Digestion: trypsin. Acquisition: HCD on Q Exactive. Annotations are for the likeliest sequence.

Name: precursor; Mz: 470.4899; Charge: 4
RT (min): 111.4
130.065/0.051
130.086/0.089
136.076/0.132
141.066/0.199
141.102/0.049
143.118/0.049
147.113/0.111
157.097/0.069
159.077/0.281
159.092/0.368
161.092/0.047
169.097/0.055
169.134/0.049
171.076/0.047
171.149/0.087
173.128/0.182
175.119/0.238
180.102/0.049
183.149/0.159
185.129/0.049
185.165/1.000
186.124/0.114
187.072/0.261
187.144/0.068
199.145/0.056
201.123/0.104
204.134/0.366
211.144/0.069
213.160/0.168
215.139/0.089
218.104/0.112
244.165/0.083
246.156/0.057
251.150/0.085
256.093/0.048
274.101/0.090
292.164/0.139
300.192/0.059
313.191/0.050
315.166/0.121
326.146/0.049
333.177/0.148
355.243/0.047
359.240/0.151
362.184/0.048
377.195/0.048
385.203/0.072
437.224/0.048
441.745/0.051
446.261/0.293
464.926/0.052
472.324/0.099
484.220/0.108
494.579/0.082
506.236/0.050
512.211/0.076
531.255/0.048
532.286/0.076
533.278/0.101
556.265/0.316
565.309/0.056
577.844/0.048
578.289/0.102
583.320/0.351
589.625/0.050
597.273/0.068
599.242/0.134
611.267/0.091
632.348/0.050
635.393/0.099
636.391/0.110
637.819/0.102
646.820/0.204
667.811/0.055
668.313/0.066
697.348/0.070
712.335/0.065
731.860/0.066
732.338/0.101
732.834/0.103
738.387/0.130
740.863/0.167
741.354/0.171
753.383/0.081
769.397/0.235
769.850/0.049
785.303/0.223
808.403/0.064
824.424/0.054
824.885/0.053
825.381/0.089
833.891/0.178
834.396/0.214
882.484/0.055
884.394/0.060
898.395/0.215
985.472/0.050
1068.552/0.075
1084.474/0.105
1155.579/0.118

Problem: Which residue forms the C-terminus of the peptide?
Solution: That is lysine (K).

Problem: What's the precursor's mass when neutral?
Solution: By the relation M = (m/z − 1.00728) × 4, M is 1877.930 Da.

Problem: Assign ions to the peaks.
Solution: y_1 147.113; y_2 204.134; y_3 333.177; y_4 446.261; y_5 583.320; y_5++ 292.164; y_6 769.397; y_6++ 385.203; y_7 882.484; y_7++ 441.745; y_9 1068.552; y_10 1155.579; y_10++ 578.289; y_11++ 646.820; y_12++ 697.348; y_13++ 740.863; y_15++ 833.891; y_15+++ 556.265; b_2 213.160; y_1-NH3 130.086; y_2-H2O 186.124; y_3-H2O 315.166; y_5-H2O 565.309; y_11-H2O++ 637.819; y_13-H2O++ 731.860; y_15-H2O++ 824.885; y_15-NH3++ 825.381; a_2 185.165; int. VG 157.097; int. GE-CO 159.077; int. GE 187.072; int. HL 251.150; int. GES-H2O 256.093; int. GES 274.101; int. STH 326.146; int. IWH 437.224; immonium W 159.092; y_13++ 13C 741.354; y_15++ 13C 834.396

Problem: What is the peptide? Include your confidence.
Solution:
#1 LVGESTHSGEIWHLEGK [very high, 99%]

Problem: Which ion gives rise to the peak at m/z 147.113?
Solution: You are looking at y_1 at m/z 147.113, which corresponds to the last residue (K), charge 1+.

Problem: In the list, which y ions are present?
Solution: y1, y2, y3, y4, y5, y6, y7, y9, y10, y11, y12, y13 and y15.

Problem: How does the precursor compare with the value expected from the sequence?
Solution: The expected m/z is 470.4891, making the error +1.8 ppm.